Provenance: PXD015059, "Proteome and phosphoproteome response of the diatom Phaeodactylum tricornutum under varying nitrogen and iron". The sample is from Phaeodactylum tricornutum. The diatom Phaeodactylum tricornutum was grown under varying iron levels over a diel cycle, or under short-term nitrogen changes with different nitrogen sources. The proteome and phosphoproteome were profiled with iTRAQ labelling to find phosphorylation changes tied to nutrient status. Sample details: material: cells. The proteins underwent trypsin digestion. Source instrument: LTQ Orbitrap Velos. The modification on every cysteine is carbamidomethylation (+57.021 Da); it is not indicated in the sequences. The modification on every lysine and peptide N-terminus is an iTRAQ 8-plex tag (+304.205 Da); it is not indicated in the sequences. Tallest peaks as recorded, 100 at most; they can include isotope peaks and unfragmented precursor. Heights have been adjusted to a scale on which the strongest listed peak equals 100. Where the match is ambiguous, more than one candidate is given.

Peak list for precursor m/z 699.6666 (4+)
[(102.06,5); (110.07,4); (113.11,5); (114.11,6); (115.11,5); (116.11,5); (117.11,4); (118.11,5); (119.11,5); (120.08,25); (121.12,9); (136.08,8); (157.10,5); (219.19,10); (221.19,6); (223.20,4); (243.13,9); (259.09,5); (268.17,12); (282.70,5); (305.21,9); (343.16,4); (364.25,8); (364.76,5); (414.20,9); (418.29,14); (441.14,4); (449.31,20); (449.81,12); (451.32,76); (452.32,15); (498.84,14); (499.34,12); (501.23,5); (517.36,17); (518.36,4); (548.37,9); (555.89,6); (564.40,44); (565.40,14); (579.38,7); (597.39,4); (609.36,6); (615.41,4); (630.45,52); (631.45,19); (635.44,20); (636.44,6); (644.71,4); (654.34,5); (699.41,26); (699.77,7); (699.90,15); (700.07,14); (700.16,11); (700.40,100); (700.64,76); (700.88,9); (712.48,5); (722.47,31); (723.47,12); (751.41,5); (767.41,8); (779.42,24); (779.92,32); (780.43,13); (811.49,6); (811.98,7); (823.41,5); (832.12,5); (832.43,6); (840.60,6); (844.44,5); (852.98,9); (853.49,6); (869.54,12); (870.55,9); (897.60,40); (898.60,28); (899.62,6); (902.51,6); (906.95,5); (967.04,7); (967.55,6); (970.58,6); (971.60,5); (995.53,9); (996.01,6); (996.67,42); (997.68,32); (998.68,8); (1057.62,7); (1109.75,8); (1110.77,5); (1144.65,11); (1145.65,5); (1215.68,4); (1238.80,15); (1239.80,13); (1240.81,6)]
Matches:
- IVLPLGVIEPSSAASSTFSALK 99%
Modifications: only the fixed ones
Elemental formula: C114[13C]14H215N29[15N]2O37
Monoisotopic mass: 2794.6306 Da
Error: +2.4 ppm
Share of listed intensity explained: 58%
Cleavages seen: 16 of 21
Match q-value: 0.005
From protein: Mitochondrial carrier (PTTT1_LOCUS14975, A0A8J9T2U3)
Ions assigned: {"451.32": "y1", "564.40": "y2", "282.70": "y2++", "635.44": "y3", "722.47": "y4", "869.54": "y5", "970.58": "y6", "1057.62": "y7", "1144.65": "y8", "1215.68": "y9", "779.42": "y13++", "418.29": "b1", "517.36": "b2", "630.45": "b3", "897.60": "b6", "996.67": "b7", "1109.75": "b8", "1238.80": "b9", "157.10": "int GV", "243.13": "int IE", "268.17": "int PLG", "343.16": "int PSSA", "414.20": "int PSSAA", "501.23": "int PSSAAS", "609.36": "int PLGVIE", "102.06": "E immonium", "305.21": "cleaved tag", "113.11": "reporter ion", "114.11": "reporter ion", "115.11": "reporter ion", "116.11": "reporter ion", "117.11": "reporter ion", "118.11": "reporter ion", "119.11": "reporter ion", "121.12": "reporter ion", "452.32": "y1 isotope", "518.36": "b2 isotope", "565.40": "y2 isotope", "631.45": "b3 isotope", "636.44": "y3 isotope", "723.47": "y4 isotope", "779.92": "y13++ isotope", "780.43": "y13++ 2nd isotope", "870.55": "y5 isotope", "898.60": "b6 isotope", "899.62": "b6 2nd isotope", "997.68": "b7 isotope", "998.68": "b7 2nd isotope", "1145.65": "y8 isotope", "1239.80": "b9 isotope", "1240.81": "b9 2nd isotope"}